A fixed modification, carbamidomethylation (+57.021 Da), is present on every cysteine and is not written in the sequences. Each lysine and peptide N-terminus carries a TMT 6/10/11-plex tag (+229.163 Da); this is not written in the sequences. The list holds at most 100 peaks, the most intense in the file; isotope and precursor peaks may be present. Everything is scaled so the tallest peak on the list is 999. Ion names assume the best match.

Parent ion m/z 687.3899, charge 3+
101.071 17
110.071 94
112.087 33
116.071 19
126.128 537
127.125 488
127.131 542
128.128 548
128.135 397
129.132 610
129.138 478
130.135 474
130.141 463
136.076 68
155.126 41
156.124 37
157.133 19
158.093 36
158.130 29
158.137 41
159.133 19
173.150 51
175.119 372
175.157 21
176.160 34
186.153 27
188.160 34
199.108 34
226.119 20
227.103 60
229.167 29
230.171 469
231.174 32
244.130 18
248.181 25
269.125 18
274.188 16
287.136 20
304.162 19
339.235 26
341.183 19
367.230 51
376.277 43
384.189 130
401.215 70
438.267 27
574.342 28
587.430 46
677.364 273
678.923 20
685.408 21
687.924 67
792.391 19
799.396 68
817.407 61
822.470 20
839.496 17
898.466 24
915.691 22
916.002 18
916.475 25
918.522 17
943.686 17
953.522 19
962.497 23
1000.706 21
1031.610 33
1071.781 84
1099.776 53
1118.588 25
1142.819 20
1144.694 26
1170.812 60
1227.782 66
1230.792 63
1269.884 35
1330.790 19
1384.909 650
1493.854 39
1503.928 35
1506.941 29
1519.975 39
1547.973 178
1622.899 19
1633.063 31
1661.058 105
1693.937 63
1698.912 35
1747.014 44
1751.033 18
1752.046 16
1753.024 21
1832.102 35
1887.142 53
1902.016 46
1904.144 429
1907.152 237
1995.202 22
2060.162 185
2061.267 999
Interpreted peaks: 101.071 (imm(Q)) | 110.071 (imm(H)) | 112.087 (imm(R-NH3)) | 126.128 (tag reporter) | 127.125 (tag reporter) | 127.131 (tag reporter) | 128.128 (tag reporter) | 128.135 (tag reporter) | 129.132 (tag reporter) | 129.138 (tag reporter) | 130.135 (tag reporter) | 130.141 (tag reporter) | 136.076 (imm(Y)) | 158.093 (y1-NH3) | 175.119 (y1) | 230.171 (cleaved tag) | 231.174 (cleaved tag 13C) | 287.136 (y2-NH3) | 304.162 (y2) | 339.235 (a1) | 367.230 (b1) | 438.267 (b2) | 799.396 (b5-H2O) | 817.407 (b5) | 898.466 (b6-H2O) | 916.475 (b6) | 918.522 (y5) | 1031.610 (y6) | 1144.694 (y7) | 1330.790 (y9) | 1493.854 (y10) | 1622.899 (y11) | 1693.937 (y12) | 2060.162 (precursor)
Assignment: HAEYSVILQEKER
Confidence: 99%
Molecular formula: C86[13C]8H152N22[15N]2O27; Calculated monoisotopic mass: 2059.1468 Da; Precursor error: +0.5 ppm; Share of listed intensity explained: 57%; Backbone bonds with an ion: 10 of 12; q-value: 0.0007; Protein match: PHD finger protein 10 (PHF10, Q8WUB8); Position in protein: 158-170; Neutral mass: 2059.148 Da

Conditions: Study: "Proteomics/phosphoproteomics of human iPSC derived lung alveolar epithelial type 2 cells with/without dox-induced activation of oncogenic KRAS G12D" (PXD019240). Organism(s): Homo sapiens. Conditions of this sample: strain: iPSC line with NKX2-1 GFP and SFTPC tdTomato reporters; material: iPSC-derived alveolar epithelial type 2 cells; genotype: doxycycline-inducible KRAS G12D in AAVS1; extract: whole proteome; tmt mix: doxycycline vs vehicle. Peptides were generated by digestion with trypsin. Instrument = Q Exactive HF-X. Fragments with a clear isotope pattern were recalculated as singly charged ions.